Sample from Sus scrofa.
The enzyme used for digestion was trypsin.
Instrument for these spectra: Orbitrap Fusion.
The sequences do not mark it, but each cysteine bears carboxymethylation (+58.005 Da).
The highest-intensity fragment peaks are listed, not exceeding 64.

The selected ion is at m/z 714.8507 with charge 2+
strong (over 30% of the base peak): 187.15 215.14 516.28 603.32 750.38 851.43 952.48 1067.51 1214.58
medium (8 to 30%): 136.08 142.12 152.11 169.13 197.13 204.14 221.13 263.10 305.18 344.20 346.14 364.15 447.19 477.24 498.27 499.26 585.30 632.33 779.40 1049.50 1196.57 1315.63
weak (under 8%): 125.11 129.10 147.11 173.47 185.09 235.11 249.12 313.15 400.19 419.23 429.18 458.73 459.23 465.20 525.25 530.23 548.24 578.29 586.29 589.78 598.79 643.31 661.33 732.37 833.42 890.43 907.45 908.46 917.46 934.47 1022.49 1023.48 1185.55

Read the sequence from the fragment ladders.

The precursor ion at m/z 714.8507 carries charge 2+, so its neutral mass is 1427.687 Da.

Stepping through the y ions from the C-terminus, beginning from water plus a proton (19.018):
y1 147.11: +128.09 = K
y2 204.14: +57.03 = G
y3 305.18: +101.04 = T
y4 419.23: +114.05 = N
y5 516.28: +97.05 = P
y6 603.32: +87.04 = S
y7 750.38: +147.06 = F
y8 851.43: +101.05 = T
y9 952.48: +101.05 = T
y10 1067.51: +115.03 = D
y11 1214.58: +147.07 = F
y12 1315.63: +101.05 = T
Subtracting the last y ion from MH+: 113.06 = L/I

The b series is read from the N-terminus and starts from a proton (1.007):
b2 215.14: +214.13 = a gap that fits L/I + T (order open)
b4 477.24: +262.10 = a gap that fits D + F, or M + M (order open)
b5 578.29: +101.05 = T

Calculated mass 1427.693 Da; matched peptide LTFDTTFSPNTGK. Telling L from I takes more than these masses.

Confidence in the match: very strong, 99%
Assignments: 129.10 y1-H2O | 147.11 y1 | 185.09 internal SP | 187.15 a2 | 197.13 b2-H2O | 204.14 y2 | 215.14 b2 | 221.13 internal TF-CO | 235.11 internal FS | 249.12 internal TF | 263.10 internal FD | 305.18 y3 | 313.15 internal PNT | 344.20 b3-H2O | 346.14 internal TFD-H2O | 364.15 internal TFD | 400.19 internal SPNT | 419.23 y4 | 459.23 b4-H2O | 465.20 internal TFDT | 477.24 b4 | 498.27 y5-H2O | 499.26 y5-NH3 | 516.28 y5 | 525.25 y10-H2O^2 | 578.29 b5 | 585.30 y6-H2O | 586.29 y6-NH3 | 598.79 y11-H2O^2 | 603.32 y6 | 661.33 b6-H2O | 732.37 y7-H2O | 750.38 y7 | 833.42 y8-H2O | 851.43 y8 | 934.47 y9-H2O | 952.48 y9 | 1049.50 y10-H2O | 1067.51 y10 | 1196.57 y11-H2O | 1214.58 y11 | 1315.63 y12